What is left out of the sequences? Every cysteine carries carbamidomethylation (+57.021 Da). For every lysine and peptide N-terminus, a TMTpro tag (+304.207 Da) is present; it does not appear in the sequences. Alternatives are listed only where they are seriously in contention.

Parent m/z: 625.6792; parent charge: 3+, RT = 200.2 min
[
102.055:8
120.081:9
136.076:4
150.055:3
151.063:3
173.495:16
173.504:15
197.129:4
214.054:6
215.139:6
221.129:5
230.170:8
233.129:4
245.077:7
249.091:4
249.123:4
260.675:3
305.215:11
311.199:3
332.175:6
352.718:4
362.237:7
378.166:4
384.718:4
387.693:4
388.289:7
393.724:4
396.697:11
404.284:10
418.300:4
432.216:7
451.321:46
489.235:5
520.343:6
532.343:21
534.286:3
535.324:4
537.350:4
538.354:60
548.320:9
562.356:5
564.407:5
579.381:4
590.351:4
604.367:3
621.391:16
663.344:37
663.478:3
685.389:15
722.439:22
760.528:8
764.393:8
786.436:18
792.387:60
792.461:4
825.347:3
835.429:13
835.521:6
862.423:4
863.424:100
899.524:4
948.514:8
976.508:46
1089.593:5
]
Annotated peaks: b5 (863.424), y2 (538.354), b4 (792.387), b6 (976.508), y1 (451.321), b3 (663.344), y4-CH4SO (722.439), y4 (786.436), y3-CH4SO (621.391), y3 (685.389), a5 (835.429), intact tag (305.215), b2 (548.320), immonium E (102.055), a6 (948.514), a4 (764.393), DE internal (245.077), b1 (362.237), LT internal (215.139), y2-H2O (520.343), y5-CH4SO (835.521), b7 (1089.593), y4-H2O++ (384.718), y4++ (393.724), TM[Oxidation] internal (249.091), LT-H2O internal (197.129), y5 (899.524), y2-H2O++ (260.675)
Potential peptides:
  GWDEALLTM[Oxidation]SK - 99%
PTMs: oxidation on M9
Chemical formula: C71[13C]14H137N15[15N]4O25S
Error: +2.8 ppm
Intensity explained: 71%
Bond coverage: 10 of 10
From protein: Peptidyl-prolyl cis-trans isomerase FKBP3 (Fkbp3, Q62446)
Location: 174-184
Protein's organism: Mus musculus
Residues whose order the peaks leave open: none

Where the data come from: This sample is of Mus musculus origin. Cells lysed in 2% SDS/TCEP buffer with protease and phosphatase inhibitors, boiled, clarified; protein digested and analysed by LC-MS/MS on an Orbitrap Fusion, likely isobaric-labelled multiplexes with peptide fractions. Protein digestion was performed with trypsin. Setup: Orbitrap Fusion, HCD.